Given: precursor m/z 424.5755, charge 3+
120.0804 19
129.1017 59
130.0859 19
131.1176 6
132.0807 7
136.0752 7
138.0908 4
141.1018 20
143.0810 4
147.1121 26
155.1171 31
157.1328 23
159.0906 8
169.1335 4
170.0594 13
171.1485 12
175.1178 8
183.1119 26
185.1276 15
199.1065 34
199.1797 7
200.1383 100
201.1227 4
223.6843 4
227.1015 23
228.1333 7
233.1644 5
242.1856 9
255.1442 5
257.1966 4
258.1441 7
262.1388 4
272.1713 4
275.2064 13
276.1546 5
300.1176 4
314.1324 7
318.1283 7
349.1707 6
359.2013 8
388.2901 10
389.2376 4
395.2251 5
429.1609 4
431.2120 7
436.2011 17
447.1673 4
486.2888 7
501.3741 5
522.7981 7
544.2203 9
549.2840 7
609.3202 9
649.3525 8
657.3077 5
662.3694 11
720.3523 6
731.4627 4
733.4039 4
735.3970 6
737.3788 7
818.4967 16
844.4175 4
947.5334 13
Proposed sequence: NIPESTEILKK
Chance of being right: 99%
Mods: none; Chemical formula: C56H98N14O19; Mass error: -6.7 ppm; Bonds covered: 8 of 10; Protein: Proteasome assembly chaperone 1 (Psmg1, Q9JK23)
What each peak is:
ion	m/z
a2	200.1383
y1-H2O	129.1017
y1	147.1121
y1-NH3	130.0859
y7	818.4967
y8	947.5334
y2	275.2064
y3	388.2901
internal PESTE	544.2203
b2	228.1333
y9++	522.7981
internal PES	314.1324
internal STEI	431.2120
internal EST	318.1283
internal PESTEI	657.3077
y4	501.3741
y2-H2O	257.1966
internal ESTE	447.1673
y6	731.4627
internal EST-H2O	300.1176

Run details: Derived from Mus musculus. The sample: material: male germ cells; fraction: fraction 2. The protein sample was treated with trypsin for digestion. Tandem mass spectra were obtained on Q Exactive HF by means of HCD fragmentation.